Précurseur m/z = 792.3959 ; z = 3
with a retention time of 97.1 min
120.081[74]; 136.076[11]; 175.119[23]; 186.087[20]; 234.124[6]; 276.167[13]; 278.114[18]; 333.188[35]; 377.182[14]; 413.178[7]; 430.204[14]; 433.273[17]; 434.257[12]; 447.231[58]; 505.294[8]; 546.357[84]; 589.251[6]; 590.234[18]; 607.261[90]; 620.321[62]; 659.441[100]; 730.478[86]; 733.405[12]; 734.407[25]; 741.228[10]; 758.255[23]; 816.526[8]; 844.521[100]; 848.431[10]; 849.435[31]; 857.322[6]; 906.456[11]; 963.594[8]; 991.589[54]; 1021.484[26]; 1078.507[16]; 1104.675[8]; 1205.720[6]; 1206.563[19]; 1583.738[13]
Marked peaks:
120.08,immonium F
175.12,y1
186.09,AN internal
276.17,y2
333.19,y3
430.20,y4-NH3
433.27,b2
447.23,y4
546.36,b3
589.25,y5-H2O
590.23,y5-NH3
607.26,y5
659.44,b4
730.48,b5
741.23,y6-NH3
758.26,y6
816.53,a6
844.52,b6
857.32,y7
963.59,a7
991.59,b7
1104.68,b8
1205.72,b9
Assignment: [+304.2071]-GALLANFLTQGQVC[+47.9847]C[+57.0215]NGTR 90%
Modifications: a TMTpro tag on the N-terminus, trioxidation on C14 and carbamidomethylation on C15; Calculated monoisotopic mass: 2374.1694 Da; Precursor error: -1.5 ppm; Intensity explained: 74%; Cleavages seen: 15 of 18; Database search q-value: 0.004; Residues the ladder does not order: G1-A2, Q10-Q12

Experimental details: The sample analysed here came from Rattus norvegicus. Conditions of this sample: material: hippocampus; time: aged (70 weeks old at start); tmt mix: ethanol gavage and water gavage rats; fraction: 19. Digested with trypsin. Instrument = Q Exactive HF.